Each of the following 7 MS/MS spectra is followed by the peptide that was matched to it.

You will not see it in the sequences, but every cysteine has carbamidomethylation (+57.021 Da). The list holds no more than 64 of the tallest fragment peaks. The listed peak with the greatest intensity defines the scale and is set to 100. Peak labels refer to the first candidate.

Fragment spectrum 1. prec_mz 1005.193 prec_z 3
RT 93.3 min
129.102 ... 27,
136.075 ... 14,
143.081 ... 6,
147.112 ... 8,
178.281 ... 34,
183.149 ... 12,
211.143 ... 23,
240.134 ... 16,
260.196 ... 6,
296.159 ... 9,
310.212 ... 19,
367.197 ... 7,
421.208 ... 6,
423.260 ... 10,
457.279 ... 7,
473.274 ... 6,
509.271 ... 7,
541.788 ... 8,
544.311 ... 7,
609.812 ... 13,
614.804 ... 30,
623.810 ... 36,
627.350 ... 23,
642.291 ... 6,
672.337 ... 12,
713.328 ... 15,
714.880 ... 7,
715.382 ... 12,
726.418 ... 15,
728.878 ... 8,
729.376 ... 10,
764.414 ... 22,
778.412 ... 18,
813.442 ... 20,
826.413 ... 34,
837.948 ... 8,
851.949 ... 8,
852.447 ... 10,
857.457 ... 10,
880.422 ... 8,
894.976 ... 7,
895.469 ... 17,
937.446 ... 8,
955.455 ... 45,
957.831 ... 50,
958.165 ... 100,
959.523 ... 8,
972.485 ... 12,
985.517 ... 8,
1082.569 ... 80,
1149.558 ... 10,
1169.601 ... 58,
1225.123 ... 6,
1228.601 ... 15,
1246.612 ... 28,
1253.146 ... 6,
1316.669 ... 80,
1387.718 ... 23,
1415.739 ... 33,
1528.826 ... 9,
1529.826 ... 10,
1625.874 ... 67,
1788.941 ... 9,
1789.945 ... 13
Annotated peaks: y1 +K = 147.112, y2 +I = 260.196, y3 +Y = 423.260, y5 +GF = 627.350, y6 +V = 726.418, y7 +M = 857.457, y8 +Q = 985.517, y9 +P = 1082.569, y9^2 = 541.788, y10 +S = 1169.601, y11 +F = 1316.669, y12 +V = 1415.739, y13 +L = 1528.826, y14 +P = 1625.874, y14^2 = 813.442, y15 +Y = 1788.941, y15^2 = 894.976, y22^2 = 1253.146, y25^2 +PTA = 1387.718, y26^3 +P = 957.831, b2 +AA = 143.081, b3 +P = 240.134, b6 +PTA = 509.271, y1-H2O = 129.102, PL-CO internal = 183.149, PL internal = 211.143, PPT internal = 296.159, PLV internal = 310.212, APPT internal = 367.197, EKY internal = 421.208, PLVF internal = 457.279, YPLV internal = 473.274, PLVFS internal = 544.311, Imm-Y = 136.075, y26^3 iso1 = 958.165, y13 iso1 = 1529.826, y15 iso1 = 1789.945
Candidate sequences:
1) AAPPTAGSMAIEKYPLVFSPQMVGFYIK | 99%

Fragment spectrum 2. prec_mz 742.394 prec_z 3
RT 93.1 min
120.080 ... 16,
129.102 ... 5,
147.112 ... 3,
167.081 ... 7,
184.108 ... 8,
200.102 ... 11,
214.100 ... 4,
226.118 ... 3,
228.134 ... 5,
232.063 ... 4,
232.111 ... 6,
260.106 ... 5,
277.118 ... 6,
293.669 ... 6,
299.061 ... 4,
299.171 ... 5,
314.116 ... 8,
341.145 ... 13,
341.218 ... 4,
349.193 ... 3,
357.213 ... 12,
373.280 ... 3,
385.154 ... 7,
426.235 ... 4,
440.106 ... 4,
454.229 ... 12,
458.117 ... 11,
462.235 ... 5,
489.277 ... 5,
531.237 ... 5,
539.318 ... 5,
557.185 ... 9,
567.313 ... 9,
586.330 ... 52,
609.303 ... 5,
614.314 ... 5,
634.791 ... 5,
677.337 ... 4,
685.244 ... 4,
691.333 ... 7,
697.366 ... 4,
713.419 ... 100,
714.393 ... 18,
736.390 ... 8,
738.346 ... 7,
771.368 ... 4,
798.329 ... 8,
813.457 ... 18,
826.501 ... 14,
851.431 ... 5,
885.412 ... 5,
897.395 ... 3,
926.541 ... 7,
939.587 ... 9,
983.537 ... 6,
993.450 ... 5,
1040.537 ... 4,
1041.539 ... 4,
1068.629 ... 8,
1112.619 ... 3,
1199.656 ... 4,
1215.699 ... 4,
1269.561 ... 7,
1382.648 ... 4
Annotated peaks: y1 +K = 147.112, y3 +LI = 373.280, y6 +PQD = 713.419, y6^2 = 357.213, y7 +I = 826.501, y8 +L = 939.587, y9 +E = 1068.629, y10 +F = 1215.699, y17^2 = 983.537, b2 +QM = 260.106, b6 = 677.337, y1-H2O = 129.102, y18-NH3^2 = 1040.537, b3-NH3 = 314.116, b4-NH3 = 385.154, b5-H2O = 531.237, b9-NH3 = 993.450, b11-NH3 = 1269.561, b11-H2O^2 = 634.791, b12-NH3 = 1382.648, b12-H2O^2 = 691.333, a2 = 232.111, precursor-H2O^3 = 736.390, PQ internal = 226.118, FE internal = 277.118, PQD internal = 341.145, IPQD internal = 454.229, FKEG internal = 462.235, PQDLI internal = 567.313, Imm-F = 120.080
Candidate sequences:
1) QMAAFKEGFFELIPQDLIK | 99%

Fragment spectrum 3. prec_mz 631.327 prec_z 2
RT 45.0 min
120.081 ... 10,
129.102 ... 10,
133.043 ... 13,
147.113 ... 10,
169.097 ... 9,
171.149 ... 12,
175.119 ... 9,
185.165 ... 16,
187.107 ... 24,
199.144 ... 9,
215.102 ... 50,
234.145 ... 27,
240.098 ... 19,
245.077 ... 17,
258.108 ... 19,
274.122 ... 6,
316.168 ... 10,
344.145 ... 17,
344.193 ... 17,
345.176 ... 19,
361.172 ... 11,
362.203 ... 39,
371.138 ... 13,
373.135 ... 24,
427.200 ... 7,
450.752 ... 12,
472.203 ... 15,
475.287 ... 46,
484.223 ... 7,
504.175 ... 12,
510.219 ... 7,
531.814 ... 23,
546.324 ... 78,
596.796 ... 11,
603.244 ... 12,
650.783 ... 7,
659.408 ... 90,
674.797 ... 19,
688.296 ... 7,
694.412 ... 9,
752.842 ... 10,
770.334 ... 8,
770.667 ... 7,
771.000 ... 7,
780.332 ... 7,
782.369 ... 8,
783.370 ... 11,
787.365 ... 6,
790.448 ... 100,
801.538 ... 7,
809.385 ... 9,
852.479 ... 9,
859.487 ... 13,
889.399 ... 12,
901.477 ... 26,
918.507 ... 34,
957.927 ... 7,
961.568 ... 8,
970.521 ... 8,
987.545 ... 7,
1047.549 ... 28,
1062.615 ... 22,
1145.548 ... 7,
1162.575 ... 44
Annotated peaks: y1 +K = 147.113, y8 = 918.507, y9 +E = 1047.549, y10 +D = 1162.575, b2 +VD = 215.102, b3 +E = 344.145, y1-H2O = 129.102, y8-NH3 = 901.477, y8-H2O^2 = 450.752, y10-NH3 = 1145.548, a2 = 187.107, Imm-C(cam) = 133.043
Candidate sequences:
1) VDELCGALKEK | 85%
2) other | 15%

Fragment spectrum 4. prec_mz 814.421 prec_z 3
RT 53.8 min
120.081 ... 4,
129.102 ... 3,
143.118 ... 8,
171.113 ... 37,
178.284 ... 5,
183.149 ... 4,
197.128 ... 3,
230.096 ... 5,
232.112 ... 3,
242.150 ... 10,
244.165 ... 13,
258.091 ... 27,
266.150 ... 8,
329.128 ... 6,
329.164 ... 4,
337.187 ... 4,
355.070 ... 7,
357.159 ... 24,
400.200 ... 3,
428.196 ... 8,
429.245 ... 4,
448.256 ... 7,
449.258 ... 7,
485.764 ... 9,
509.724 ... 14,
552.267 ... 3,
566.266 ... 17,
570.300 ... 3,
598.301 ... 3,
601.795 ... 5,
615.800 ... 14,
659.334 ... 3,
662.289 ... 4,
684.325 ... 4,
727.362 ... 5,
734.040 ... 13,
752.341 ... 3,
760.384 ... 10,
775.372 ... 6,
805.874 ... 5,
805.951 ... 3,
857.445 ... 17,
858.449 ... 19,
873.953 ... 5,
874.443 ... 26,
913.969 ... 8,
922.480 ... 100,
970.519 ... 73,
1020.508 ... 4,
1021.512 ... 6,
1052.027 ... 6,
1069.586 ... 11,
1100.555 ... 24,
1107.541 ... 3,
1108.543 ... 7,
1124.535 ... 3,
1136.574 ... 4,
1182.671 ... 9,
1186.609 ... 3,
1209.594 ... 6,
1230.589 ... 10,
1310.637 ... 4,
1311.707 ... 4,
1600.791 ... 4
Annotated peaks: y2 +PK = 244.165, y4 +NA = 429.245, y6 +TE = 659.334, y7 +T = 760.384, y9 +PI = 970.519, y9^2 = 485.764, y10 +V = 1069.586, y11 +L = 1182.671, y12 +E = 1311.707, y16^2 = 873.953, y17^2 +P = 922.480, y19^2 +CV = 1052.027, y20^2 +P = 1100.555, y20^3 = 734.040, b2 +VA = 171.113, b3 +A = 242.150, b6 +PCV = 598.301, y1-H2O = 129.102, y17-NH3^2 = 913.969, b14-H2O^2 = 727.362, a2 = 143.118, VP internal = 197.128, PC-CO internal = 230.096, PC internal = 258.091, APC internal = 329.128, PCV internal = 357.159, APCV internal = 428.196, PPSNHE internal = 662.289
Candidate sequences:
1) VAAPCVPPSNHELVPITTENAPK | 99%

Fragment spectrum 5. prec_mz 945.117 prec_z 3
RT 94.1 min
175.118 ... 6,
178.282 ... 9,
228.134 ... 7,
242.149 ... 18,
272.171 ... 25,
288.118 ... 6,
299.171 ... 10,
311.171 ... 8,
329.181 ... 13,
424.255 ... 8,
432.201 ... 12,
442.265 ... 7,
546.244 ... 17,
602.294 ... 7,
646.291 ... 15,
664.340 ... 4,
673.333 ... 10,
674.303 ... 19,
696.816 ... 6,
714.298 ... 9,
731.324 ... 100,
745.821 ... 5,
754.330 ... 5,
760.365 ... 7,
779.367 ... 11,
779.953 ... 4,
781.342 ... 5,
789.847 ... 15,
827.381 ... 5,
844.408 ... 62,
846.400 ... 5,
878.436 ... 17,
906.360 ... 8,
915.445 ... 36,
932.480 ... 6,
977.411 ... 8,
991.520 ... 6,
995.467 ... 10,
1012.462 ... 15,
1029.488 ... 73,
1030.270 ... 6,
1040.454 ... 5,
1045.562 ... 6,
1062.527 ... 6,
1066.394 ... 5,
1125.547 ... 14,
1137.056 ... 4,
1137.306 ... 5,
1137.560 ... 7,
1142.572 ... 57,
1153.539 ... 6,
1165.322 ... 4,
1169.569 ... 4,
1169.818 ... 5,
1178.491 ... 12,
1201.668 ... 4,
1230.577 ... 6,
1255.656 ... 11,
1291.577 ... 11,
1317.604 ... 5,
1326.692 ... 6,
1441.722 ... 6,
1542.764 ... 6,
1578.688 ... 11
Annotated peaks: y1 +R = 175.118, y2 +P = 272.171, y3 +C = 432.201, y4 +N = 546.244, y5 +Q = 674.303, y6 +G = 731.324, y7 +L = 844.408, y8 +A = 915.445, y9 +N = 1029.488, y10 +L = 1142.572, y11 +I = 1255.656, y12 +A = 1326.692, y13 +D = 1441.722, y14 +T = 1542.764, b2 +LQ = 242.149, b3 +S = 329.181, b4 +L = 442.265, b5 +C = 602.294, b6 +A = 673.333, b7 +S = 760.365, b9 +GC = 977.411, b11 +SN = 1178.491, b12 +I = 1291.577, b15 +TDA = 1578.688, y6-NH3 = 714.298, y7-NH3 = 827.381, y9-NH3 = 1012.462, y10-NH3 = 1125.547, b3-H2O = 311.171, b4-H2O = 424.255, NI internal = 228.134, TDA internal = 288.118, LNA internal = 299.171
Candidate sequences:
1) LQSLCASGCSNITDAILNALGQNCPR | 99%

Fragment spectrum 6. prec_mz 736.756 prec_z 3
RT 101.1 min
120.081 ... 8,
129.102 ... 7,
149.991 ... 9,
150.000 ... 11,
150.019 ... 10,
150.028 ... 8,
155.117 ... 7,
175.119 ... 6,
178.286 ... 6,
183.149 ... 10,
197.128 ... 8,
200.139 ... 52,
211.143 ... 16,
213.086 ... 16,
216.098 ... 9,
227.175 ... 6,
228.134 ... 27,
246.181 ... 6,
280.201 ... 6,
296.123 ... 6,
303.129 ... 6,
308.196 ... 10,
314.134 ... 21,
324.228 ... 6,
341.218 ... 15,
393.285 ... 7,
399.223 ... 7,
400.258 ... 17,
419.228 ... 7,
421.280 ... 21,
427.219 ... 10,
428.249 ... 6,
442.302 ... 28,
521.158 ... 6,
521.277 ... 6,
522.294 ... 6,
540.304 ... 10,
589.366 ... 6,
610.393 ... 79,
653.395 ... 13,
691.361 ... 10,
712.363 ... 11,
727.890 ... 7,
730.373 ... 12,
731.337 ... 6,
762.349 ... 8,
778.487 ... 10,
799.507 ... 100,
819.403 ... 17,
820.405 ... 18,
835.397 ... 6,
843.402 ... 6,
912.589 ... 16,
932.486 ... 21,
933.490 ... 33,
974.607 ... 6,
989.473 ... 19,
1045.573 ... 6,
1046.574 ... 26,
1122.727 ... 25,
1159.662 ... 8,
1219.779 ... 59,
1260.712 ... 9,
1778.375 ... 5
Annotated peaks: y2 +VK = 246.181, y4 +PV = 442.302, y5 +F = 589.366, y7 +PL = 799.507, y7^2 = 400.258, y8 +I = 912.589, y10 +PI = 1122.727, y11 +P = 1219.779, y11^2 = 610.393, b2 +NI = 228.134, b3 +L = 341.218, b4 +S = 428.249, b7 +SQS = 730.373, b9 +MQ = 989.473, y1-H2O = 129.102, b7-H2O = 712.363, b8-H2O = 843.402, a2 = 200.139, PI-CO internal = 183.149, PV internal = 197.128, PI internal = 211.143, SQ internal = 216.098, IL internal = 227.175, SSQ internal = 303.129, PPI internal = 308.196, PII internal = 324.228, PPII internal = 421.280, Imm-F = 120.081
Candidate sequences:
1) NILSSQSMQPPIIPLFPVVK | 99%

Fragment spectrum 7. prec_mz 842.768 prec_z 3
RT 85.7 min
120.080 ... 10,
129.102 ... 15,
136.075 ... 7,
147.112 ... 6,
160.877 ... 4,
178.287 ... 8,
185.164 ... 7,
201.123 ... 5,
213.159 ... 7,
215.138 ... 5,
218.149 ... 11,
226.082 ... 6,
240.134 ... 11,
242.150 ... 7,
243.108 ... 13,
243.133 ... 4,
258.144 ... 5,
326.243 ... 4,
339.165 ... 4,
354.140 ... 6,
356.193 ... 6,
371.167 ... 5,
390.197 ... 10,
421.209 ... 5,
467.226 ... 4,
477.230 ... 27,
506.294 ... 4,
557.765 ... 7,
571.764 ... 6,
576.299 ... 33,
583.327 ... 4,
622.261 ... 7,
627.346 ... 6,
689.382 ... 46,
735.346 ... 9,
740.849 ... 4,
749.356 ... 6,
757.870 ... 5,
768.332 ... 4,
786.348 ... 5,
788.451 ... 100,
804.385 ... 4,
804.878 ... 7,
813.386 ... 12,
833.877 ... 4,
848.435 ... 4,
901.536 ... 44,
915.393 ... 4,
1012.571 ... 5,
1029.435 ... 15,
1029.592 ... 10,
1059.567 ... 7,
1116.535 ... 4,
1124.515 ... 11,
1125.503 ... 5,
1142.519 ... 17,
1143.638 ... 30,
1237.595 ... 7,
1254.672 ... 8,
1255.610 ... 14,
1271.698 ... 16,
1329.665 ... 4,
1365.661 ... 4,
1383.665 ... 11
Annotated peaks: y1 +K = 147.112, y2 +A = 218.149, y4 +GD = 390.197, y5 +S = 477.230, y6 +V = 576.299, y7 +I = 689.382, y8 +V = 788.451, y9 +I = 901.536, y10 +Q = 1029.592, y11 +N = 1143.638, y12 +Q = 1271.698, b2 +EK = 258.144, b3 +Y = 421.209, b6 +SFM = 786.348, b7 +E = 915.393, b8 +N = 1029.435, b9 +L = 1142.519, b9^2 = 571.764, b10 +L = 1255.610, b11 +Q = 1383.665, b12^2 +N = 749.356, b13^2 +Q = 813.386, y1-H2O = 129.102, y2-NH3 = 201.123, y10-NH3 = 1012.571, y10-H2O^2 = 506.294, y12-NH3 = 1254.672, y12-H2O^2 = 627.346, b2-H2O = 240.134, b6-H2O = 768.332, b9-H2O = 1124.515, b10-H2O = 1237.595, b11-H2O = 1365.661, b12-NH3^2 = 740.849, b13-H2O^2 = 804.385, b13-NH3^2 = 804.878, IV-CO internal = 185.164, IV internal = 213.159, LQ internal = 242.150, QN internal = 243.108, IVI internal = 326.243, LQN internal = 356.193, QNQ internal = 371.167, Imm-F = 120.080, Imm-Y = 136.075
Candidate sequences:
1) EKYSFMENLLQNQIVIVSGDAK | 99%

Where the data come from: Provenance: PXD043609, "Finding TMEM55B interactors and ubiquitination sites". Derived from Homo sapiens. The study asks how the lysosomal protein TMEM55B coordinates cellular responses to oxidative stress. GFP-tagged TMEM55B (wild type or the PPXY-motif mutant P66A) was immunoprecipitated from U2OS cells treated with or without sodium arsenite, and the interactors and ubiquitination sites of TMEM55B were identified by mass spectrometry. The proteins underwent trypsin digestion. The measurements used Orbitrap Fusion Lumos as the mass spectrometer and HCD for fragmentation.